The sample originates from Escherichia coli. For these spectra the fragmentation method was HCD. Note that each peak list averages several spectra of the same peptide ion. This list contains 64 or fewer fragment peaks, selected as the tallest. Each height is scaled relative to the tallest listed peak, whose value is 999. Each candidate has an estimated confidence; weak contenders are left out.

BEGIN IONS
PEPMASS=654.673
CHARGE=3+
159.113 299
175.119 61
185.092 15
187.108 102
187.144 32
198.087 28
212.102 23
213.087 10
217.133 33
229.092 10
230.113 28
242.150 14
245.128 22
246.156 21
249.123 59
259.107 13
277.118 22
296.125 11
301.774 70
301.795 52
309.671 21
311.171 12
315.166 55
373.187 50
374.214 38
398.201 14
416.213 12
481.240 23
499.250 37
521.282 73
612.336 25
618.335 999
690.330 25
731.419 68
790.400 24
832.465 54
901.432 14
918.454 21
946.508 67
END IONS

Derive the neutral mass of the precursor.
Take the m/z, subtract 1.00728, multiply what remains by 3, and you get 1960.997 Da.

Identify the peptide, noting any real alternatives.
  SVQTTLNNGTNTIPFQAR - very strong, 99%

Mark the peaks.
159.113 is a2, 175.119 is y1, 187.108 is b2, 212.102 is int QT-H2O, 217.133 is int PF-CO, 229.092 is int NN, 230.113 is int QT, 245.128 is int PF, 246.156 is y2, 309.671 is y5++, 315.166 is b3, 373.187 is int PFQ, 374.214 is y3, 398.201 is b4-H2O, 416.213 is b4, 499.250 is b5-H2O, 521.282 is y4, 612.336 is b6-H2O, 618.335 is y5, 731.419 is y6, 832.465 is y7, 946.508 is y8

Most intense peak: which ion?
Peak m/z 618.335 -> y5: the last 5 residues (PFQAR), charge 1+.

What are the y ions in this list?
y1, y2, y3, y4, y5, y6, y7 and y8.